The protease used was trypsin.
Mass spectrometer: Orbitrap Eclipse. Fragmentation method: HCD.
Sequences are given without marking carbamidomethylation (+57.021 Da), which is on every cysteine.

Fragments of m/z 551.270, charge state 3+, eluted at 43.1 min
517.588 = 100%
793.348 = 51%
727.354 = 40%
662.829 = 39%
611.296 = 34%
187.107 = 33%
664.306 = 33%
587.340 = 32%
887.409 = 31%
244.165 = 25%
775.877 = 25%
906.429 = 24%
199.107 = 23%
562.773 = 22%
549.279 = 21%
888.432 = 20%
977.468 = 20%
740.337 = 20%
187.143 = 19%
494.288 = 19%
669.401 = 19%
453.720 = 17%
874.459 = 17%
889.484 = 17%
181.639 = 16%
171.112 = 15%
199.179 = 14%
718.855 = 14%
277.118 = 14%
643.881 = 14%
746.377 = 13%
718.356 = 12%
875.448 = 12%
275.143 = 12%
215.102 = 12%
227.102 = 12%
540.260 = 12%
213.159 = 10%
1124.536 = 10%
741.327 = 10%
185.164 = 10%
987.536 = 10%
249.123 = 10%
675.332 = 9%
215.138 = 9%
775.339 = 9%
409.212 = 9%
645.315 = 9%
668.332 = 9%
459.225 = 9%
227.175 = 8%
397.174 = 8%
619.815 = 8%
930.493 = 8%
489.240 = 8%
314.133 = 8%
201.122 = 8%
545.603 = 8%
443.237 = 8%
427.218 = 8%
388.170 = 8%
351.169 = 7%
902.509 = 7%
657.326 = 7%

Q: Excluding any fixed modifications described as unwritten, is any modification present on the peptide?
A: Negative.

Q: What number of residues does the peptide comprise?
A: 14 residues in total.

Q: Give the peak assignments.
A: 549.279 -> y4, 275.143 -> y4(2+), 664.306 -> y5, 793.348 -> y6, 397.174 -> y6(2+), 906.429 -> y7, 453.720 -> y7(2+), 977.468 -> y8, 489.240 -> y8(2+), 1124.536 -> y9, 562.773 -> y9(2+), 662.829 -> y11(2+), 727.354 -> y12(2+), 775.877 -> y13(2+), 517.588 -> y13(3+), 199.107 -> b2, 675.332 -> b6, 775.339 -> y6-H2O, 388.170 -> y6-H2O(2+), 657.326 -> b6-H2O, 171.112 -> a2, 201.122 -> int SL, 227.102 -> int PE, 314.133 -> int PES, 427.218 -> int PESL

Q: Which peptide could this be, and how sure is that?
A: TPESLFALEDMRDK (high, 99%)